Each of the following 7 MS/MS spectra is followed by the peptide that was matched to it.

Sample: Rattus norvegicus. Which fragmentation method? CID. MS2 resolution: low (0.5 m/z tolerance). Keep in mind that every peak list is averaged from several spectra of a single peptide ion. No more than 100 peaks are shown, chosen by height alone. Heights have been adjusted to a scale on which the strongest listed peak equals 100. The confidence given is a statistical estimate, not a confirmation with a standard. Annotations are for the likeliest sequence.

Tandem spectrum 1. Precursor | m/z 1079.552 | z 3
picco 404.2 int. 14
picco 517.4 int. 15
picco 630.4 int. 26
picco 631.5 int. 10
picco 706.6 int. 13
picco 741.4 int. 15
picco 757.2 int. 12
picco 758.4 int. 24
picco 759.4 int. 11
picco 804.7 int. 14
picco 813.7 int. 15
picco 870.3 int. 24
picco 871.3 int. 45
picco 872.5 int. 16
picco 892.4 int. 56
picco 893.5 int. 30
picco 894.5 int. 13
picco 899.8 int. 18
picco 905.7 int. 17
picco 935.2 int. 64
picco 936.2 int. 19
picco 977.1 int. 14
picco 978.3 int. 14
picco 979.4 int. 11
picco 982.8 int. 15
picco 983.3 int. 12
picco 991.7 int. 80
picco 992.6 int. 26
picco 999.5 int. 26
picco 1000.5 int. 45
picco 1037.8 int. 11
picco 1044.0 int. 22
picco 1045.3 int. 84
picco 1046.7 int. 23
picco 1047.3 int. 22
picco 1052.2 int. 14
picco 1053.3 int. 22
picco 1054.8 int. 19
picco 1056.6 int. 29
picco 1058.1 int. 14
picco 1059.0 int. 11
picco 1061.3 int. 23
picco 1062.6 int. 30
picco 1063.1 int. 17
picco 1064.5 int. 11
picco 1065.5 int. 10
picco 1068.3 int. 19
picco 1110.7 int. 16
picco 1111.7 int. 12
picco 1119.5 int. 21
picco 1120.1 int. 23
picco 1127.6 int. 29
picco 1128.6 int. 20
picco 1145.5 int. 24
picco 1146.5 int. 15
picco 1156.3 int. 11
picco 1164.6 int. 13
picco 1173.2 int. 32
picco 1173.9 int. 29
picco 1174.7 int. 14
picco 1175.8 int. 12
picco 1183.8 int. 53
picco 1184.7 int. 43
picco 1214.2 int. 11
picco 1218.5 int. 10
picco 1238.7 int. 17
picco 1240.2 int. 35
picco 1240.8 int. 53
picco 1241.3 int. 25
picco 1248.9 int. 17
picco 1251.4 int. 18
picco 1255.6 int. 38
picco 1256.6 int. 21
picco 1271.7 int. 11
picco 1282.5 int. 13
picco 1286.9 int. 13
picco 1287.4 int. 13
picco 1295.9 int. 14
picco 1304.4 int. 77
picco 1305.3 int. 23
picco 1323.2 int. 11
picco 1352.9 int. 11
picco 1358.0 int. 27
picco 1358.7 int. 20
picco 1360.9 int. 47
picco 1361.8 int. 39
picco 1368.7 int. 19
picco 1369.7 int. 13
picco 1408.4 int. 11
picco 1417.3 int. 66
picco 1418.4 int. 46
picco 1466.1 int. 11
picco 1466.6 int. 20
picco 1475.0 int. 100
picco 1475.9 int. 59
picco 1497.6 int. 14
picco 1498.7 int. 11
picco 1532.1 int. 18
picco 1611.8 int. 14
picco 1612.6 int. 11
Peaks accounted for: y3+ +DNR 404.2; y4+ +L 517.4; y5+ +L 630.4; y6+ +Q 758.4; y7+ +L 871.3; y8+ +Q 999.5; y9+ +Q 1127.6; y10+ +Q 1255.6; y11+ +I 1368.7; y12+ +E 1497.6; y13+ +N 1611.8; y20++ 1173.2; y21++ +R 1251.4; y22++ +A 1286.9; y24++ +AA 1358.0; b9+ 892.4; b12+ +PGV 1145.5; b13+ +H 1282.5; b14++ +E 706.6; b15++ +T 757.2; b16++ +L 813.7; b17++ +N 870.3; b18++ +E 935.2; b19++ +I 991.7; b21++ +QQ 1119.5; b22++ +Q 1183.8; b23++ +L 1240.2; b24++ +Q 1304.4; b25++ +L 1360.9; b26++ +L 1417.3; b27++ +D 1475.0; b28++ +N 1532.1; y5+ isotope 631.5; y6+ isotope 759.4; b9+ isotope 893.5; y9+ isotope 1128.6; b12+ isotope 1146.5; y10+ isotope 1256.6; y11+ isotope 1369.7; y12+ isotope 1498.7
Top hit: Q[-17.0265]QPADAAARPGVHETLNEIQQQLQLLDNR, very strong
PTMs: cyclisation to pyroglutamate on Q1 | Cleavages seen: 21 of 28

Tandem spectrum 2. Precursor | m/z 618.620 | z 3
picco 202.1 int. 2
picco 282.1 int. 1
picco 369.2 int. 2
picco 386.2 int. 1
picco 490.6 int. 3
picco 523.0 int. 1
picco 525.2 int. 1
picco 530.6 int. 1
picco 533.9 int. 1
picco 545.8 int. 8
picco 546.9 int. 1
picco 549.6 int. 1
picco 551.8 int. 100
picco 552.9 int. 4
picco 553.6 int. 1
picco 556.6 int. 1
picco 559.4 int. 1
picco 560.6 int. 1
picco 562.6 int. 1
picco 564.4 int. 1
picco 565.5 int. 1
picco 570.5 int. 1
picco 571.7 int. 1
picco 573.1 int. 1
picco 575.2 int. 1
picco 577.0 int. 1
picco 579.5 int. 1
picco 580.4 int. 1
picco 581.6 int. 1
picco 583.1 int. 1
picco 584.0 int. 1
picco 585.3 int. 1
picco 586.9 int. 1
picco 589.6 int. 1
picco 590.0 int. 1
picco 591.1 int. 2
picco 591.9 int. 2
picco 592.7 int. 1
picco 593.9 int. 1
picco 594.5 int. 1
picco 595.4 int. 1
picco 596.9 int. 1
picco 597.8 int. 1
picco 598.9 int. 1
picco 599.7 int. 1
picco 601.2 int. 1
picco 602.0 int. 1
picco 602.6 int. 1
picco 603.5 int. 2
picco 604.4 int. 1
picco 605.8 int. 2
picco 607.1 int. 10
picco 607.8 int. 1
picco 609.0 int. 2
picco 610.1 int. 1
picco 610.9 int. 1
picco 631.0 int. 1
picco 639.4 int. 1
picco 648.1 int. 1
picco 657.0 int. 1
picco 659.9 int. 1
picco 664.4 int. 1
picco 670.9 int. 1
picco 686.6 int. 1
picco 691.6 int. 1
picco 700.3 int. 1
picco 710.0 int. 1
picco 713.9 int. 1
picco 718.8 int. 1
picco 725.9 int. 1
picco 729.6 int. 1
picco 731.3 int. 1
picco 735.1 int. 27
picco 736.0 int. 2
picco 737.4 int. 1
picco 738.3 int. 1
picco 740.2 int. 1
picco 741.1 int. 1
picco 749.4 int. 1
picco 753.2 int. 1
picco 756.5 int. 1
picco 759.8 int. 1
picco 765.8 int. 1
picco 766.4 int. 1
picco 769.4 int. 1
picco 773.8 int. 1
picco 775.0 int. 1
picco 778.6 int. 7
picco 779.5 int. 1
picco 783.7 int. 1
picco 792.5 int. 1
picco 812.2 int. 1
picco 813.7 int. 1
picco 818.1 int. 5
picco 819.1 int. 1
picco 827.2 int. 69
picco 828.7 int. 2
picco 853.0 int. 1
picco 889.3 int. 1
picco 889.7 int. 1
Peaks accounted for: y16++ 735.1; y16+++ 490.6; y17++ +S 778.6; y18++ +P 827.2; y18+++ 551.8; b2+ +SN 202.1; y18-H2O++ 818.1; y18-H2O+++ 545.8
Top hit: SNPSPPSAAM[+15.9949]GSSGPHSAAK, strong
PTMs: oxidation on M10 | Cleavages seen: 3 of 19

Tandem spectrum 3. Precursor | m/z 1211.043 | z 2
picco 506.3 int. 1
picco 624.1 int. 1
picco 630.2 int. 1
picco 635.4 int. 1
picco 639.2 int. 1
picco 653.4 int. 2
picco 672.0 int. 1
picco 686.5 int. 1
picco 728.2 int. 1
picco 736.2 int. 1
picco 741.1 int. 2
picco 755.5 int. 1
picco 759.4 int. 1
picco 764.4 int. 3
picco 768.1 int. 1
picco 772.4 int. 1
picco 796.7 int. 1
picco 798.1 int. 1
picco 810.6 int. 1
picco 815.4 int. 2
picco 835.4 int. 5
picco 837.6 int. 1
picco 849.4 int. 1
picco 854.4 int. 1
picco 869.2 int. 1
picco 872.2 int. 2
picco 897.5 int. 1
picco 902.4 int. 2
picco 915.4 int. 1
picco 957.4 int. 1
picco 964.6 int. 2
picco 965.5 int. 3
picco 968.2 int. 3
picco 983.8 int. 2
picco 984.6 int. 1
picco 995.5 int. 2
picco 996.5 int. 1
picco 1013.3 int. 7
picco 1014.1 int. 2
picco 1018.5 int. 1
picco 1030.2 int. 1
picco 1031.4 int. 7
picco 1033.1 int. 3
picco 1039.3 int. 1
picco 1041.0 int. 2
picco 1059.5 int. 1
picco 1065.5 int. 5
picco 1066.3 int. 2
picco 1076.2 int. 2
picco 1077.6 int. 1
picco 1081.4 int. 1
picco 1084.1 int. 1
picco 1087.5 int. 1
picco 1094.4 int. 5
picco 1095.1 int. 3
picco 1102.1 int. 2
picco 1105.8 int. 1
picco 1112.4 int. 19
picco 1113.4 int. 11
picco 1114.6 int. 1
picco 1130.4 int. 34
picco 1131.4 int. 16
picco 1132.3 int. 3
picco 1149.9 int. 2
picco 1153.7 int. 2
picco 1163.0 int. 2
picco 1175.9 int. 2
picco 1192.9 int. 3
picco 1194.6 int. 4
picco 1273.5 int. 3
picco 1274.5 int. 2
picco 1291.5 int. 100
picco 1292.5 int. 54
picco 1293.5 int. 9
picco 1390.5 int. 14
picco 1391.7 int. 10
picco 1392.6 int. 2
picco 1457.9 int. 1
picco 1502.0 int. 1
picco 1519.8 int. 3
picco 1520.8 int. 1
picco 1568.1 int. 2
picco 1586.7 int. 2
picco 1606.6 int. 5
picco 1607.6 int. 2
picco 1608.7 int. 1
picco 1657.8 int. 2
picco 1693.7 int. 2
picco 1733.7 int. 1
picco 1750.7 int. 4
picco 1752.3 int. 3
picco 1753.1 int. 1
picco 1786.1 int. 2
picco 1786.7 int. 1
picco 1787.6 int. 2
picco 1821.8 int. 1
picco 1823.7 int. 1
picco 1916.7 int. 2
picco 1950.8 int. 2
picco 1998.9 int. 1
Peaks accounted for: y6+ 764.4; y7+ +A 835.4; y8+ +E 964.6; y9+ +T 1065.5; y10+ +E 1194.6; y11+ +P 1291.5; y12+ +V 1390.5; y13+ +E 1519.8; y14+ +S 1606.6; y15+ +S 1693.7; y16+ +G 1750.7; b10+ 1031.4; b11+ +V 1130.4; y11-H2O+ 1273.5; b10-H2O+ 1013.3; b11-H2O+ 1112.4; y9+ isotope 1066.3; b11-H2O+ isotope 1113.4; b11+ isotope 1131.4; y11+ isotope 1292.5; y12+ isotope 1391.7; y13+ isotope 1520.8; y14+ isotope 1607.6
Top hit: VLEEEAGSSEVPETEAEETETR, very strong
PTMs: none | Cleavages seen: 11 of 21

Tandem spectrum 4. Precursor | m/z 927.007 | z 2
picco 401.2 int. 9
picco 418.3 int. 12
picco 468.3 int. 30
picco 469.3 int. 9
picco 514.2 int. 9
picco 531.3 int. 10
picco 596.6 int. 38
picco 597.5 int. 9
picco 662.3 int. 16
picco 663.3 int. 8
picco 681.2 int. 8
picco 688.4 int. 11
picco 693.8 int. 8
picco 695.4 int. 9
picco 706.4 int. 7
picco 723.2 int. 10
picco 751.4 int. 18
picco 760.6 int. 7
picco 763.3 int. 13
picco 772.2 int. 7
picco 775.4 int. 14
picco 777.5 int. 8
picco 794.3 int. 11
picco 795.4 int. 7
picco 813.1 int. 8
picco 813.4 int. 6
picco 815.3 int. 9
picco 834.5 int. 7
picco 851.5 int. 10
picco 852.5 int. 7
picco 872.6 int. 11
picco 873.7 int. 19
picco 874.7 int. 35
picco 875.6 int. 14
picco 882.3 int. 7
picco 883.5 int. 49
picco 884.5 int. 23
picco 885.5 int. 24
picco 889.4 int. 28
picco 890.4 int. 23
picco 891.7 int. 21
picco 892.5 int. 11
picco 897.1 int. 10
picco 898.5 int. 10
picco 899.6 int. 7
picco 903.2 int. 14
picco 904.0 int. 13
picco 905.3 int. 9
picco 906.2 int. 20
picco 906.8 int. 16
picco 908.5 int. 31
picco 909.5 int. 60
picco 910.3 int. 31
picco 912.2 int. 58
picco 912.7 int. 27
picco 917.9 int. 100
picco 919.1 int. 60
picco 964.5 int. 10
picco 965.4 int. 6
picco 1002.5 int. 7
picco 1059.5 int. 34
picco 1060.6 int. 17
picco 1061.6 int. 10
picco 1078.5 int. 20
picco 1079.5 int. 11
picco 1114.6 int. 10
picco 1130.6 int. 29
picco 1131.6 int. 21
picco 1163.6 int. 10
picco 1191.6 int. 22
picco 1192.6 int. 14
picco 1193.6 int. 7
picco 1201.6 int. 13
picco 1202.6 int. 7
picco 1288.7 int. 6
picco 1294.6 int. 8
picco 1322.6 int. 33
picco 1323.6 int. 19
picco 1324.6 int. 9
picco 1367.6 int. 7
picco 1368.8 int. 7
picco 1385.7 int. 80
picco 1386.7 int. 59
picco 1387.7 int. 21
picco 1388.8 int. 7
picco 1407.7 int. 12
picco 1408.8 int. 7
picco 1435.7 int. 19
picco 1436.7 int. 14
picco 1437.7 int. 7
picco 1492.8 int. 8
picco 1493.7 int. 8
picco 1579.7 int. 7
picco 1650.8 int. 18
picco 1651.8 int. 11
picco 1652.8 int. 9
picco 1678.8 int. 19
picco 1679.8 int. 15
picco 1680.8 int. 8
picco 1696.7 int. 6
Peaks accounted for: y4+ 418.3; y5+ +I 531.3; y6+ +M 662.3; y7+ +L 775.4; y8+ +N 889.4; y9+ +I 1002.5; y10+ +G 1059.5; y11+ +A 1130.6; y12+ +A 1201.6; y13+ +S 1288.7; y14+ +P 1385.7; b4+ 468.3; b7+ +PSA 723.2; b8+ +A 794.3; b9+ +G 851.5; b10+ +I 964.5; b11+ +N 1078.5; b12+ +L 1191.6; b12++ 596.6; b13+ +M 1322.6; b14+ +I 1435.7; b15+ +G 1492.8; b16+ +S 1579.7; b17+ +V 1678.8; y4-NH3+ 401.2; y5-NH3+ 514.2; y14-H2O+ 1367.6; y14-NH3+ 1368.8; b7-NH3+ 706.4; b9-NH3+ 834.5; a7+ 695.4; a12+ 1163.6; a13+ 1294.6; a14+ 1407.7; a17+ 1650.8; precursor-H2O++ 917.9; b4+ isotope 469.3; y6+ isotope 663.3; b8+ isotope 795.4; b9+ isotope 852.5; b10+ isotope 965.4; y10+ isotope 1060.6; b11+ isotope 1079.5; y11+ isotope 1131.6; b12+ isotope 1192.6; y12+ isotope 1202.6; b13+ isotope 1323.6; y14+ isotope 1386.7; b14+ isotope 1436.7; b15+ isotope 1493.7; b17+ isotope 1679.8
Top hit: Q[-17.0265]ISRPSAAGINLMIGSVR, very strong
PTMs: cyclisation to pyroglutamate on Q1 | Cleavages seen: 14 of 17

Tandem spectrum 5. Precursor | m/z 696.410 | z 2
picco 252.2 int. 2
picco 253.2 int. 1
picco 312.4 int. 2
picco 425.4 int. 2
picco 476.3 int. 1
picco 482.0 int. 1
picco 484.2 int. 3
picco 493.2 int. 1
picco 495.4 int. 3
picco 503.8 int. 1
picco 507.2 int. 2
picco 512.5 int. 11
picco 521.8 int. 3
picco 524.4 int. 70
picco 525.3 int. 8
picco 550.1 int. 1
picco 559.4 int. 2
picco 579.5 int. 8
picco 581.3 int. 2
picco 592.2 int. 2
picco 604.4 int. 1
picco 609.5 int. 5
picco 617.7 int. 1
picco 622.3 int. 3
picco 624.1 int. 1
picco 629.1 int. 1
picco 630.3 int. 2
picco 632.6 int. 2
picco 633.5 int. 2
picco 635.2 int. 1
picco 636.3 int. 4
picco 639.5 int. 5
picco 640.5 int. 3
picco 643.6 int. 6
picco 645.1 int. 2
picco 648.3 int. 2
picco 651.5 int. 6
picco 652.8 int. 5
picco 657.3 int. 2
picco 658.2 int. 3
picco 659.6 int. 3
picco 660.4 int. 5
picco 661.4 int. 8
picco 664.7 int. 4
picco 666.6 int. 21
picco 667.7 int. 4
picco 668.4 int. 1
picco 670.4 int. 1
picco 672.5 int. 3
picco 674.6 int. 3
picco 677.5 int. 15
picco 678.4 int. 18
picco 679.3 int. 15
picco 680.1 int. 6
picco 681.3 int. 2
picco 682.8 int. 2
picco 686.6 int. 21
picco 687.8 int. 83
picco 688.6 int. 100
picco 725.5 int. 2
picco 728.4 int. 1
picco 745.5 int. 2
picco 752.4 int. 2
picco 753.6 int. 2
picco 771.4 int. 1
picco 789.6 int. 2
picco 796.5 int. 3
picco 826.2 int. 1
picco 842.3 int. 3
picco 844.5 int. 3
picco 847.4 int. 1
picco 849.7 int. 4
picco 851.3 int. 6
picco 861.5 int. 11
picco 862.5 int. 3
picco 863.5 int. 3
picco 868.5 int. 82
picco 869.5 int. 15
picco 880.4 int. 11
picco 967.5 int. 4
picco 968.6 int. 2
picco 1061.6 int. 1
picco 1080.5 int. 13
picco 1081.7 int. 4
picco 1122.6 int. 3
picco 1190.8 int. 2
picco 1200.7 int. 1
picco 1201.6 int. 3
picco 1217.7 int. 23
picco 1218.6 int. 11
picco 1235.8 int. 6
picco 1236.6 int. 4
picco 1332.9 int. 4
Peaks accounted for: y4+ 524.4; y5+ +D 639.5; y7+ +QI 880.4; y9+ +LE 1122.6; y10+ +I 1235.8; b4+ 512.5; b7+ +QID 868.5; b8+ +V 967.5; b9+ +I 1080.5; b10+ +H 1217.7; y7-NH3+ 863.5; b2-H2O+ 252.2; b4-NH3+ 495.4; precursor-H2O++ 687.8; y4+ isotope 525.3; b7+ isotope 869.5; b8+ isotope 968.6; b9+ isotope 1081.7; b10+ isotope 1218.6
Top hit: RILEQIDVIHR, very strong
PTMs: none | Cleavages seen: 8 of 10 | Taxon: Rattus norvegicus

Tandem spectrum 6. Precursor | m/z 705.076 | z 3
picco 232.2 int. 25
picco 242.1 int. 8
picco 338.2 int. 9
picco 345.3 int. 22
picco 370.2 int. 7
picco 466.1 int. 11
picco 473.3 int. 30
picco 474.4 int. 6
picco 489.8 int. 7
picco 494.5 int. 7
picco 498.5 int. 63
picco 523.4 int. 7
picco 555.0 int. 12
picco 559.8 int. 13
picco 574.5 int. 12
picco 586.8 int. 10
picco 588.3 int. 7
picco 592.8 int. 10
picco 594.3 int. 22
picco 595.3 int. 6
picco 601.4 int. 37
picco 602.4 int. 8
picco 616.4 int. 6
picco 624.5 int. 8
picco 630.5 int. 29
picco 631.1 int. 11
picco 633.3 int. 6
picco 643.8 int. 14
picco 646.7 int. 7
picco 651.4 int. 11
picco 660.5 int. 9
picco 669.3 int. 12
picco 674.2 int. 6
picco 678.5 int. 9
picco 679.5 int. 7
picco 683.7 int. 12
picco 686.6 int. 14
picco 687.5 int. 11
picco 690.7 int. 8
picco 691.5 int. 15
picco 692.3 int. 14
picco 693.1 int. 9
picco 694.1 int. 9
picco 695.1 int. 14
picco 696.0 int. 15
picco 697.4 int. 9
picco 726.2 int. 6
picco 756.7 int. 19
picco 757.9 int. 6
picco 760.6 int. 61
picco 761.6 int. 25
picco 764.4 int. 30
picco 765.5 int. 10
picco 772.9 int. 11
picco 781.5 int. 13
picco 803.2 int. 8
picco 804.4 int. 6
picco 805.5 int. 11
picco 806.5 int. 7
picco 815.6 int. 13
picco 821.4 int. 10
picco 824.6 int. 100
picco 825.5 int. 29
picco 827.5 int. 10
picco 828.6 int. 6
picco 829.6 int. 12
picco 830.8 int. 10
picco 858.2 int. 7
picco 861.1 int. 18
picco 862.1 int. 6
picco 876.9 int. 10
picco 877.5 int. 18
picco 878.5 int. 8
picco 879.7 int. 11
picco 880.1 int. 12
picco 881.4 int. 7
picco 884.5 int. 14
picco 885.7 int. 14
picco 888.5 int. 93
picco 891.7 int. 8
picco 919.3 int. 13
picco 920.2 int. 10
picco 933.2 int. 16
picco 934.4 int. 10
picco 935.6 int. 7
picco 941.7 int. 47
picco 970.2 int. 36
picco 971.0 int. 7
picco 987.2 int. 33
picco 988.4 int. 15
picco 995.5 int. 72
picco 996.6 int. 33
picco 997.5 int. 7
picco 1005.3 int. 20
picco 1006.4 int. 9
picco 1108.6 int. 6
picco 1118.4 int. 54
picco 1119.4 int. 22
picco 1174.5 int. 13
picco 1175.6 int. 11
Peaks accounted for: y2+ +GR 232.2; y3+ +I 345.3; y4+ +Q 473.3; y5+ +Q 601.4; y7+ +LL 827.5; y9+ +PA 995.5; y9++ 498.5; y10+ +L 1108.6; y10++ 555.0; y14++ 760.6; y15++ +Q 824.6; y16++ +Q 888.5; b3+ +Q[-17.0265]II 338.2; b4+ +Q 466.1; b5+ +Q 594.3; b7+ +NP 805.5; b10+ +SLL 1118.4; b10++ 559.8; b12++ +PA 643.8; b17++ 941.7; b18++ +G 970.2; y6-NH3+ 697.4; b9-H2O++ 494.5; y4+ isotope 474.4; b5+ isotope 595.3; y5+ isotope 602.4; b7+ isotope 806.5; y7+ isotope 828.6; y9+ isotope 996.6; b10+ isotope 1119.4
Top hit: Q[-17.0265]IIQQNPSLLPALLQQIGR, very strong
PTMs: cyclisation to pyroglutamate on Q1 | Cleavages seen: 12 of 18 | Taxon: Rattus norvegicus

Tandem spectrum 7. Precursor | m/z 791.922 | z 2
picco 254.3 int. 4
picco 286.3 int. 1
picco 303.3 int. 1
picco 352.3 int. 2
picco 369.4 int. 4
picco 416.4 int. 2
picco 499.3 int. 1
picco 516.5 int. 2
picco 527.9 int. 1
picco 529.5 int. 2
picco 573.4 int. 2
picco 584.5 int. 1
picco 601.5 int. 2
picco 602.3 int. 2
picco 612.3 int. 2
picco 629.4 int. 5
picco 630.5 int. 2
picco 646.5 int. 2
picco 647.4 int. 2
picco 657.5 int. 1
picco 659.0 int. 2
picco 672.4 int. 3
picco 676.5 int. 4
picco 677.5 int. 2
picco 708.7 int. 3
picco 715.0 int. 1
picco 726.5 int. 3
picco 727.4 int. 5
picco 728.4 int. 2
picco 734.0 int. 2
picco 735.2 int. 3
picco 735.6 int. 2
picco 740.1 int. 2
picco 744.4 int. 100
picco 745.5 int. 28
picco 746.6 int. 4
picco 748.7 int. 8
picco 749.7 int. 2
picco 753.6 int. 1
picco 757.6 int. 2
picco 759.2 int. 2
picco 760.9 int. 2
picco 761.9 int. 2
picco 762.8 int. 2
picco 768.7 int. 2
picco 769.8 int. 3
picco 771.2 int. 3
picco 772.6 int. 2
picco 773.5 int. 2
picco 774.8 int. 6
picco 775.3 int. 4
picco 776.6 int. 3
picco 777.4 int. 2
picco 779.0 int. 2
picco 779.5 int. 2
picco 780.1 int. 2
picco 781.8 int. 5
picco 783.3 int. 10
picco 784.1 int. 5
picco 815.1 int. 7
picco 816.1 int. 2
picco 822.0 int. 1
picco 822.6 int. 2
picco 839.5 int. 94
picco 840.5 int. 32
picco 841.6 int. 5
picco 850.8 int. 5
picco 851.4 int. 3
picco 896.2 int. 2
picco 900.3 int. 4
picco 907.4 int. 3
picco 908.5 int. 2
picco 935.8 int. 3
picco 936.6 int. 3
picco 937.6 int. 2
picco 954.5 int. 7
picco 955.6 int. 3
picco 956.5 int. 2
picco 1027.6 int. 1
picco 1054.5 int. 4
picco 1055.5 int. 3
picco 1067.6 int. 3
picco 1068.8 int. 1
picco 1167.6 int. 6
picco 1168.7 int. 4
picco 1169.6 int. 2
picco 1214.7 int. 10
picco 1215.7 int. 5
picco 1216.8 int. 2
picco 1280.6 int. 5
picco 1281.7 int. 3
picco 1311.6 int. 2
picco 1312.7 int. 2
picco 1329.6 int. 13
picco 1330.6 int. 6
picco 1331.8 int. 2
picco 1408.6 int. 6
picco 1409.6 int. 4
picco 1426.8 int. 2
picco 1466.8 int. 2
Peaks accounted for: y4+ 529.5; y5+ +F 676.5; y6+ +Y 839.5; y7+ +D 954.5; y8+ +I 1067.6; y9+ +F 1214.7; y10+ +D 1329.6; b2+ +PR 254.3; b5+ +DFI 629.4; b6+ +D 744.4; b7+ +Y 907.4; b8+ +F 1054.5; b9+ +L 1167.6; b10+ +I 1280.6; b11+ +Q 1408.6; y10-NH3+ 1312.7; b6-NH3+ 727.4; b5+ isotope 630.5; y5+ isotope 677.5; b6-NH3+ isotope 728.4; b6+ isotope 745.5; y6+ isotope 840.5; b7+ isotope 908.5; y7+ isotope 955.6; b8+ isotope 1055.5; b9+ isotope 1168.7; y9+ isotope 1215.7; b10+ isotope 1281.7; y10+ isotope 1330.6; b11+ isotope 1409.6
Top hit: PRDFIDYFLIQR, very strong
PTMs: none | Cleavages seen: 10 of 11 | Taxon: Rattus norvegicus